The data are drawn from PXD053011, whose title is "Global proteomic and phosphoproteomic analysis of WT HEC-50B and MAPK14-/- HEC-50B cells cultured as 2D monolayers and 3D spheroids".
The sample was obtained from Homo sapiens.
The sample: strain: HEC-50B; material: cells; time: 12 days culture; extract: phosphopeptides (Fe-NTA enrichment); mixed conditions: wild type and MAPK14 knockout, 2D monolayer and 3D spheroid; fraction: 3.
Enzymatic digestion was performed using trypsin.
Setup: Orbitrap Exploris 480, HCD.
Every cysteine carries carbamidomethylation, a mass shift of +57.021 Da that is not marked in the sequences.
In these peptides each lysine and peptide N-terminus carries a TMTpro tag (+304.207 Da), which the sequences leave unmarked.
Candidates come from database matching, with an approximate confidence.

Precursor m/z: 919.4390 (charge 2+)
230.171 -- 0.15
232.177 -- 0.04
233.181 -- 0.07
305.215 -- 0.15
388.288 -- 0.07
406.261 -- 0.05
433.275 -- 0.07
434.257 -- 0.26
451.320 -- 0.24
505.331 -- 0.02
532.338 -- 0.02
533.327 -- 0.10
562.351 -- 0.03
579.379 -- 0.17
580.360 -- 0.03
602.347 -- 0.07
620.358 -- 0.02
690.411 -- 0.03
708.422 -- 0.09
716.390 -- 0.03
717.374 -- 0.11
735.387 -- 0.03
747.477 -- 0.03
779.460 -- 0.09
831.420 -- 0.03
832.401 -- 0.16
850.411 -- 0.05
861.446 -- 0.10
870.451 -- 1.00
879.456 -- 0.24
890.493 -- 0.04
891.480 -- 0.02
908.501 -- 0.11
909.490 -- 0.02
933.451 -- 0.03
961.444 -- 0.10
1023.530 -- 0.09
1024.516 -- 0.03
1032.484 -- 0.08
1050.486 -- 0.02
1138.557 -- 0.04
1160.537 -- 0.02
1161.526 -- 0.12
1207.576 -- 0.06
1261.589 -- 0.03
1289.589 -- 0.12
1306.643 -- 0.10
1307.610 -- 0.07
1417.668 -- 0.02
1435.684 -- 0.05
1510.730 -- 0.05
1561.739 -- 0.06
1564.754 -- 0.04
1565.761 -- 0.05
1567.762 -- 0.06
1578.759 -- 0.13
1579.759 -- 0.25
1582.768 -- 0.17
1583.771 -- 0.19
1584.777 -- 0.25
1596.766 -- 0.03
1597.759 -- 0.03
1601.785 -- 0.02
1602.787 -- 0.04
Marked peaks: 305.22 is intact tag; 406.26 is a1; 434.26 is b1; 451.32 is y1; 832.40 is y4; 870.45 is prec-H3PO4++; 961.44 is y5; 1032.48 is y6; 1161.53 is y7; 1289.59 is b9-H3PO4; 1306.64 is y9-H3PO4
Leading candidate: EENEAES(ph)DVK
Match confidence: 0.98
Calculated monoisotopic mass: 1836.8639 Da
Bond coverage: 6 of 9
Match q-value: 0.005
Order taken from the database: E2-N3, S7-V9